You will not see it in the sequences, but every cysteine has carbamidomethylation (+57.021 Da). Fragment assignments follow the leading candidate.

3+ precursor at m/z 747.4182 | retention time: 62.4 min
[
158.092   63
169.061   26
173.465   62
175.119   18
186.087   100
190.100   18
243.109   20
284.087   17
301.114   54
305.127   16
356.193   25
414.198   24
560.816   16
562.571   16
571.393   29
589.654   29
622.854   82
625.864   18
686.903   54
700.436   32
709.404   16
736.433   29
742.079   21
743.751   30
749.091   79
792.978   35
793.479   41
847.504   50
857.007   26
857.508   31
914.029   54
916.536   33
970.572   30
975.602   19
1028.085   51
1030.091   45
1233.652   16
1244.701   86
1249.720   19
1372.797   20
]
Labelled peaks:
175.119,y1
571.393,y5
700.436,y6
847.504,y7
975.602,y8
1244.701,y11
622.854,y11^2
1372.797,y12
686.903,y12^2
736.433,y13^2
792.978,y14^2
857.007,y15^2
914.029,y16^2
970.572,y17^2
1028.085,y18^2
709.404,y19^3
186.087,b2
301.114,b3
414.198,b4
169.061,b2-NH3
284.087,b3-NH3
158.092,a2
243.109,int(NQ)
356.193,int(LNQ)
793.479,y14^2 iso1
857.508,y15^2 iso1
Putative IDs:
1. NADLNQLVKPGDKFEALVLR: firm
Modified residues: none
Monoisotopic mass: 2239.2325 Da
Error: +0.1 ppm
Cleavages seen: 14 of 19
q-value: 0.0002
Neutral mass: 2239.233 Da

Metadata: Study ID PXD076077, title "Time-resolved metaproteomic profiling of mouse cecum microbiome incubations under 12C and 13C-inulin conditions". Digest: trypsin. Spectra from Orbitrap Fusion, fragmentation method HCD.